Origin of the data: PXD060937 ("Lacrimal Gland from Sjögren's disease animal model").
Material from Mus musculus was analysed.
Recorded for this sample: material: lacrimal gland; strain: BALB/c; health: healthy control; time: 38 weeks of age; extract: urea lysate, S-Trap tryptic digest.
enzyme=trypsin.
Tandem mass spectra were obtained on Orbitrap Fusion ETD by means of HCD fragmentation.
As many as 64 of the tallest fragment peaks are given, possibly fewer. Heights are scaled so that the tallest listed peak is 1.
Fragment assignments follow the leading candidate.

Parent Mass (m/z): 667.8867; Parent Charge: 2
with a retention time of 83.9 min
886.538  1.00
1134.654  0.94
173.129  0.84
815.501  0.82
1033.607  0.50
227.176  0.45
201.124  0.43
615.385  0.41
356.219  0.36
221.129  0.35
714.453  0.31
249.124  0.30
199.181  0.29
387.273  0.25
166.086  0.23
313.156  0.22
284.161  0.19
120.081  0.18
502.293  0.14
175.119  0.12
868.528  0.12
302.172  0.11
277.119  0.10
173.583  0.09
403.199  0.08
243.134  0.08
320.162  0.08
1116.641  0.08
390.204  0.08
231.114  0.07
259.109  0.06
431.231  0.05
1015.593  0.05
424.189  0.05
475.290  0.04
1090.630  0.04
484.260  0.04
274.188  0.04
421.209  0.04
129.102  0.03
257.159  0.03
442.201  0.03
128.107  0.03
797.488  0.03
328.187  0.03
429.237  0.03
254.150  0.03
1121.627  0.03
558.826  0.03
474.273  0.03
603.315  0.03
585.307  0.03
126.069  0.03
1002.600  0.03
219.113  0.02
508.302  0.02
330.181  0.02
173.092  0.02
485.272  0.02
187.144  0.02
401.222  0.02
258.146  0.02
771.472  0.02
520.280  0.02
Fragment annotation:
y1 175.119
y2 274.188
y3 387.273
y5 615.385
y6 714.453
y7 815.501
y8 886.538
y9 1033.607
y10 1134.654
b2 201.124
b3 302.172
b5 520.280
y2-17 257.159
y4-17 485.272
y7-18 797.488
y8-18 868.528
y9-18 1015.593
y9-18(2+) 508.302
y10-18 1116.641
y10-18(2+) 558.826
b3-18 284.161
b4-18 431.231
b6-18 603.315
a2 173.129
internal AT 173.092
internal FA 219.113
internal TF-28 221.129
internal TF-18 231.114
internal TF 249.124
internal TFA 320.162
internal VID 328.187
internal TFAT 421.209
internal TVID 429.237
immonium F 120.081
Peptide call: TVTFATVIDIVR (high)
Molecular formula: C61H103N15O18
Explained intensity: 74%
Bonds covered: 9 of 11
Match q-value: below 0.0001
From protein: Prolactin-inducible protein homolog (Pip, P02816)
Position in protein: 107-118
Residues the ladder does not order: T1-V2, I8-D9